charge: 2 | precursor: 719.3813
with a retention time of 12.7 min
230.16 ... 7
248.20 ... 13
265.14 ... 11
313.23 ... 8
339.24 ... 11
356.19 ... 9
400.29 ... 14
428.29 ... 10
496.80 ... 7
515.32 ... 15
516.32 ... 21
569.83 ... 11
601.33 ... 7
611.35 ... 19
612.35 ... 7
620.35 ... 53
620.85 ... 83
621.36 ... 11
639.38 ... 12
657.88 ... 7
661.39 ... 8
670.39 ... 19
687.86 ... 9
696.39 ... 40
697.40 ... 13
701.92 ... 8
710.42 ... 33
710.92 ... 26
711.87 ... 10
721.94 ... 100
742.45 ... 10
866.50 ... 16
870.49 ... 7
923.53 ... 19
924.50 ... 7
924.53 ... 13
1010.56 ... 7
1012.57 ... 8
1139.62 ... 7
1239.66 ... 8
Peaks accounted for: 230.16 -> y(2)-H2O, 248.20 -> y(2), 339.24 -> b(4)-H2O, 400.29 -> a(5), 428.29 -> b(5), 496.80 -> y(10)-H2O^2, 515.32 -> b(6), 569.83 -> y(12)^2, 601.33 -> a(8), 611.35 -> b(8)-H2O, 620.35 -> y(13)^2, 639.38 -> y(5), 696.39 -> y(6), 697.40 -> y(6)+i, 710.42 -> precursor-H2O^2, 742.45 -> b(9), 866.50 -> y(8), 923.53 -> y(9), 924.50 -> y(9)+i, 1010.56 -> y(10), 1239.66 -> y(13)
Peptide matches:
  VVTGASGGIGYEVTK - 99%
Calculated monoisotopic mass: 1436.7511 Da; Matched intensity: 47%; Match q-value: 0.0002; Protein match: NADPH-dependent 1-acyldihydroxyacetone phosphate reductase (AYR1, P40471); Position in protein: 13-27; Observed mass: 1436.748 Da

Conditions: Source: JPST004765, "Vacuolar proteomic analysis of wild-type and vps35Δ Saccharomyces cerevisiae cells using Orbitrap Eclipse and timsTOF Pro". Sample origin: Saccharomyces cerevisiae. Label-free proteomics of vacuoles isolated from wild-type and vps35Δ (retromer-deficient) Saccharomyces cerevisiae BY4741 cells harvested at stationary phase. The aim is to identify retromer cargoes that accumulate on vacuoles when retromer fails and that promote vacuolar membrane curvature linked to lipid droplet degradation. The proteins underwent trypsin digestion. Fragments were measured at unit resolution, so match them within 0.5 m/z.